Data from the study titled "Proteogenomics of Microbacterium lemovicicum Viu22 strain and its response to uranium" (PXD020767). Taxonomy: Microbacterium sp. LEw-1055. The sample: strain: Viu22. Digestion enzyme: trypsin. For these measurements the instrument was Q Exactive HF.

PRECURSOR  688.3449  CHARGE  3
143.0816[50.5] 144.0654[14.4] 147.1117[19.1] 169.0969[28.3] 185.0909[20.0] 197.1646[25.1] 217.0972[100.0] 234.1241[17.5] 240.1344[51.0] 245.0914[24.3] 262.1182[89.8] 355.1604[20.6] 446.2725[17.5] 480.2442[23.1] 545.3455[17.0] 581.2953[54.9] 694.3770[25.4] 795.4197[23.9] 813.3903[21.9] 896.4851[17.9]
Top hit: FNFEKFPAADTTLTTTMK
Certainty: 90%
Formula: C94H143N21O29S
Calculated monoisotopic mass: 2062.0081 Da
Cleavages seen: 8 of 17
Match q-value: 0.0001
Protein match: Carbamoyl phosphate synthase large chain (carB, A0A147F5A9)
Observed mass: 2062.013 Da
Residues the ladder does not order: F1-N2, F3-F6, P7-D10, T15-M17
Fragment ions: 262.12 (b2), 581.30 (y5), 240.13 (internal-PAA), 143.08 (internal-AA), 169.10 (internal-PA), 694.38 (y6), 245.09 (b2-NH3), 795.42 (y7), 480.24 (y4), 813.39 (b6), 355.16 (internal-PAAD), 147.11 (y1), 896.49 (y8), 234.12 (a2)